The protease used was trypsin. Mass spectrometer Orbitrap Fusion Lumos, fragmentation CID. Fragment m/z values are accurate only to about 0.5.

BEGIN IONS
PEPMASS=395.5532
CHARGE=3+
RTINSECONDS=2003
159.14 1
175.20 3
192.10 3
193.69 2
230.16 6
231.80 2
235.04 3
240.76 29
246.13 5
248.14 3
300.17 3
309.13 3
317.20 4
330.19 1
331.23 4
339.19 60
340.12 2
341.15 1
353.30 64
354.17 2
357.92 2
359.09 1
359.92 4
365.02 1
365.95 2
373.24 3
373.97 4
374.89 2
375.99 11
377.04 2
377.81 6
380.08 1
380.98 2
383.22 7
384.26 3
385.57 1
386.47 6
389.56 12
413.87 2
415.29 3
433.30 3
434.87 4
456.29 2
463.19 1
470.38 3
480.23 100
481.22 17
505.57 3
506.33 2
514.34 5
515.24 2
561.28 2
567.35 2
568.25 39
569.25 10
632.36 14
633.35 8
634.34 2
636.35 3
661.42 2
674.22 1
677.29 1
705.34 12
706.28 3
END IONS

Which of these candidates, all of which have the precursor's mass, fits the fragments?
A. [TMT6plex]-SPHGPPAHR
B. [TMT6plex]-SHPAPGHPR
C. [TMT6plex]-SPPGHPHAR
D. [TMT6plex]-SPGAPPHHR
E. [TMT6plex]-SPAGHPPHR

Pick C, [TMT6plex]-SPPGHPHAR.

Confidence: 99%
Ions assigned: 175.20 (y1) | 192.10 (y3 2+) | 240.76 (y4 2+) | 246.13 (y2) | 309.13 (y5 2+) | 317.20 (b1) | 353.30 (b5 2+) | 383.22 (y3) | 389.56 (p-H2O 3+) | 434.87 (y8 2+) | 470.38 (b7 2+) | 480.23 (y4) | 481.22 (y4 isotope) | 568.25 (b4) | 569.25 (b4 isotope) | 705.34 (b5) | 706.28 (b5 isotope)